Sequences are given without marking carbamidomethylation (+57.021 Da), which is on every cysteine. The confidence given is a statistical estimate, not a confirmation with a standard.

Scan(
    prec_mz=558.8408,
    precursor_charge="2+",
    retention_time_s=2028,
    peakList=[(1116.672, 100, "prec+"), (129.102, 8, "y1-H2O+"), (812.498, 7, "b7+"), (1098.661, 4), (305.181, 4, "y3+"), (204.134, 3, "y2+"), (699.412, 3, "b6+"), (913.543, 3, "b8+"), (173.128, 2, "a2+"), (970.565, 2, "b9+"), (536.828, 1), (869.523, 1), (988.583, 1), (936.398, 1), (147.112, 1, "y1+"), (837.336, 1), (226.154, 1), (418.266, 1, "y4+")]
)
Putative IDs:
- TVRTQILTGK, high, 90%
Mods: none; Explained intensity: 92%; Bonds covered: 4 of 9; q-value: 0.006

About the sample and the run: The sample was sourced from Homo sapiens. Was there a digestion step? No, the peptides were measured without protease treatment. The mass spectrometer used for acquisition was Orbitrap Fusion Lumos.